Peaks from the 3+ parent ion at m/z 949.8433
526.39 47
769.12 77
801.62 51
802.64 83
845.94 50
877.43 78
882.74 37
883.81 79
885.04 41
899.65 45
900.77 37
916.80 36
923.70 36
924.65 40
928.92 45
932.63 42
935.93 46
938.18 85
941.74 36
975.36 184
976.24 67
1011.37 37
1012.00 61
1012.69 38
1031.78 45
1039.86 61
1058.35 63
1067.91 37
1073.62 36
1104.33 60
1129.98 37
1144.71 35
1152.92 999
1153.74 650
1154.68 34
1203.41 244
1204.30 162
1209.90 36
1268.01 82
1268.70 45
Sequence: VTLETPEEPIHPAEELYGIVGANLKK
Certainty: 90%
PTMs: none | Elemental formula: C129H207N31O41 | Monoisotopic mass: 2846.5066 Da | Matched intensity: 45% | Bond coverage: 7 of 25 | Residues whose order the peaks leave open: V1-L3, E8-H11, P12-Y17, G18-K26
Matched peaks: y9 899.65 | y15(2+) 801.62 | y19(2+) 1039.86 | y20(2+) +E 1104.33 | y21(2+) +P 1152.92 | y22(2+) +T 1203.41 | y22(3+) 802.64 | y23(2+) +E 1268.01 | y18(2+) or b17(2+) 975.36

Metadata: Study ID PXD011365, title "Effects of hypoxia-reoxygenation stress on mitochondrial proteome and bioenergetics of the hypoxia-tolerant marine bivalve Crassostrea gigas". Organism(s): Magallana gigas. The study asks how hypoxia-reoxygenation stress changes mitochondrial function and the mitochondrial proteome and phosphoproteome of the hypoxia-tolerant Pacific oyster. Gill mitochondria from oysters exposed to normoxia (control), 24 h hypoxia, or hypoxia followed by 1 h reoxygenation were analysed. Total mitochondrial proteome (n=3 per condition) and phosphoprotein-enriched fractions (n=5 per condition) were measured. The peptides come from proteins digested with trypsin. Fragment m/z values are accurate only to about 0.5.